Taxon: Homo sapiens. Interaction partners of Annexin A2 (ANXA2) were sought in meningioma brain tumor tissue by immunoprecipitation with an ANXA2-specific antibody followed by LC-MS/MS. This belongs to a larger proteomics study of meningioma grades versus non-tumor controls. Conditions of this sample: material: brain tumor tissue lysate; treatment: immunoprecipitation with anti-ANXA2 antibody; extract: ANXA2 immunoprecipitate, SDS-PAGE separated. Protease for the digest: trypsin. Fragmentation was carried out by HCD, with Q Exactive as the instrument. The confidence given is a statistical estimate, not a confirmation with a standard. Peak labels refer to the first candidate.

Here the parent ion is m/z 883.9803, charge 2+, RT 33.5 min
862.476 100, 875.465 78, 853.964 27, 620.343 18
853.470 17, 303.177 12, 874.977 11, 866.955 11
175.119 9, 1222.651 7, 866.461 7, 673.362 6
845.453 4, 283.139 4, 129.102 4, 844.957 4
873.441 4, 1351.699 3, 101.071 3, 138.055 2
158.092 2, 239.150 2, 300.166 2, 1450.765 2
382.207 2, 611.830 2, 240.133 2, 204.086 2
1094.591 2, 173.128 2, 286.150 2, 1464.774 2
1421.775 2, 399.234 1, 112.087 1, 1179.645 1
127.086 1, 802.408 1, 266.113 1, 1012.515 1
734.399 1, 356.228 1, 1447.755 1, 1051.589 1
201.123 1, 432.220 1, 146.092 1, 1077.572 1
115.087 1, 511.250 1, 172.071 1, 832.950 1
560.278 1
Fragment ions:
y1 +R: 175.119
y3 +GA: 303.177
y4 +E: 432.220
y5 +Q: 560.278
y6 +L: 673.362
y7 +E: 802.408
y8 +A: 873.441
y11++ +PLR: 620.343
y13++ +VE: 734.399
b1 +(+43.01)-Q: 172.071
b2 +K: 300.166
b3 +V: 399.234
b9: 1094.591
b12 +LQE: 1464.774
y1-NH3: 158.092
y3-NH3: 286.150
y9-NH3: 1012.515
y11-NH3: 1222.651
y11-NH3++: 611.830
y12-NH3: 1351.699
y13-NH3: 1450.765
b2-NH3: 283.139
b3-NH3: 382.207
b4-NH3: 511.250
b9-NH3: 1077.572
b12-NH3: 1447.755
p-H2O++: 874.977
p-NH3++: 875.465
immonium Q: 101.071
immonium R-NH3: 112.087
Top hit: (+43.01)-QKVEPLRAELQEGAR, 60% or QK(+43.01)VEPLRAELQEGAR, 20% or another sequence or form, 20%
Organism: Homo sapiens | Precursor neutral mass: 1765.946 Da